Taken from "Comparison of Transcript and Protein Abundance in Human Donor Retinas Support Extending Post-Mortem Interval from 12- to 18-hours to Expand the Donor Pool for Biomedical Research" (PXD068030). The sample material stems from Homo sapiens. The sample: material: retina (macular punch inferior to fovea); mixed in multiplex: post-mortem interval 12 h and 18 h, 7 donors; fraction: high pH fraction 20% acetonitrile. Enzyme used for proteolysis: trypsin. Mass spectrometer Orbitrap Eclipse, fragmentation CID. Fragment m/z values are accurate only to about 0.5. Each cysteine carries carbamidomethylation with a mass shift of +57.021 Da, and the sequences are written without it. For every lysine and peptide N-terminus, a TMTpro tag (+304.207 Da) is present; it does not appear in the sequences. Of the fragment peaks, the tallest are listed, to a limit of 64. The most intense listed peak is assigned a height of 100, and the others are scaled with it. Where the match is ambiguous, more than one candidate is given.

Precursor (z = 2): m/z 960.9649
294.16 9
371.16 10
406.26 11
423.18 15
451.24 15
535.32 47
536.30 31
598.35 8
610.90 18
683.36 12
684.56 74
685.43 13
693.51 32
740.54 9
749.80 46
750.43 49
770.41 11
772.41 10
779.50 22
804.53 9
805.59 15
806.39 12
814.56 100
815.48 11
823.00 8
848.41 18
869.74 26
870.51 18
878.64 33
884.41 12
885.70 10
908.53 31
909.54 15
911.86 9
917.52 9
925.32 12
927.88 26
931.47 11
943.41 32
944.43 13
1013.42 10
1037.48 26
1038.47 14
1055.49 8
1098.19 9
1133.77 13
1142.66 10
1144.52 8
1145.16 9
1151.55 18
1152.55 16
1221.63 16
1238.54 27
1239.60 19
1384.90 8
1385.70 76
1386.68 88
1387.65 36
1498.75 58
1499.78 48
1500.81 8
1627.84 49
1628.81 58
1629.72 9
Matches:
#1 TEPFEENSFLEQF 99%
Backbone bonds with an ion: 10 of 12
Observed mass: 1919.915 Da
Termini: one end was not made by the enzyme
Order taken from the database: P3-F4, Q12-F13
Ions assigned: y2 294.16 | b1 406.26 | y3 423.18 | b2 535.32 | y5 683.36 | y6 770.41 | b4 779.50 | y7 884.41 | b5 908.53 | b5 iso1 909.54 | y8 1013.42 | b6 1037.48 | b6 iso1 1038.47 | y9 1142.66 | b7 1151.55 | b7 iso1 1152.55 | b8-NH3 1221.63 | b8 1238.54 | b8 iso1 1239.60 | b9 1385.70 | y11 1386.68 | y11 iso1 1387.65 | b10 1498.75 | b10 iso1 1499.78 | b11 1627.84 | b11 iso1 1628.81